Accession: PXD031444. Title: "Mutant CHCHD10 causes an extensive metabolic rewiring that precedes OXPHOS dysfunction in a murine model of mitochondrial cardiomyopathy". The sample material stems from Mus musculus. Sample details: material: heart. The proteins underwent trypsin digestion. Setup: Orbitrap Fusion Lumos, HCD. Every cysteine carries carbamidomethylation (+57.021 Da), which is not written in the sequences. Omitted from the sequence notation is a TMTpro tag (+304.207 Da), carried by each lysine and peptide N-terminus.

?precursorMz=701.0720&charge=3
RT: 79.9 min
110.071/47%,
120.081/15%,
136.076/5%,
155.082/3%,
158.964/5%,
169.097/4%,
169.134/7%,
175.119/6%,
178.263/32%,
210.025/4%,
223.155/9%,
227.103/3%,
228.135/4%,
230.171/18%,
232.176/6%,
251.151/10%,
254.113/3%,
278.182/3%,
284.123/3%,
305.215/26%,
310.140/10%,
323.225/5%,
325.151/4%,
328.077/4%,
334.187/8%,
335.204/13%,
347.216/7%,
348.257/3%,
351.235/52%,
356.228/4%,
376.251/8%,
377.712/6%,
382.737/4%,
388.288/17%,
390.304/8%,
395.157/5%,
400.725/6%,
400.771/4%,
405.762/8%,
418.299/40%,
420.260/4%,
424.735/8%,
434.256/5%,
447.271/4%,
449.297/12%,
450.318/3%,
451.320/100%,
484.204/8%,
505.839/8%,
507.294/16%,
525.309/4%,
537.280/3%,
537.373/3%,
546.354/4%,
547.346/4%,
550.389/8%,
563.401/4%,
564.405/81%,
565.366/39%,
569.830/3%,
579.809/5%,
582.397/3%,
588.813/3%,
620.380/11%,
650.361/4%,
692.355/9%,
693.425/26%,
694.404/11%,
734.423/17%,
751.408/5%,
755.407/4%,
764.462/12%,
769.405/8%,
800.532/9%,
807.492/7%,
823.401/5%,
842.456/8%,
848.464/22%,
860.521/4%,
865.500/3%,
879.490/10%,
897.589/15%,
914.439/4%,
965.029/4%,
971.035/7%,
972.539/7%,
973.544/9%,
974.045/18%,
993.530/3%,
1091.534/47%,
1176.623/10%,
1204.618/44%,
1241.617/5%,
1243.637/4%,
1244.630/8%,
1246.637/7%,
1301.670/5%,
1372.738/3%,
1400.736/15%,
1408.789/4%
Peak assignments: 451.320 (y1 +K), 564.405 (y2 +L), 351.235 (y3^2 +H), 800.532 (y4 +V), 400.771 (y4^2), 897.589 (y5 +P), 449.297 (y5^2), 505.839 (y6^2 +L), 1408.789 (y10), 842.456 (y12^2 +FQ), 418.299 (b1 +L), 565.366 (b2 +F), 693.425 (b3 +Q), 764.462 (b4 +A), 879.490 (b5 +D), 1091.534 (b7 +N(-17.03)D), 1204.618 (b8 +L), 1301.670 (b9 +P), 1400.736 (b10 +V), 769.405 (b11^2 +H), 390.304 (a1), 537.373 (a2), 1176.623 (a8), 1372.738 (a10), 223.155 (int HL-CO), 251.151 (int HL), 328.077 (int DN(-17.03)D), 334.187 (int PVH), 447.271 (int LPVH), 110.071 (imm H), 120.081 (imm F), 305.215 (tag ion)
First choice: LFQADN(-17.03)DLPVHLK, 65%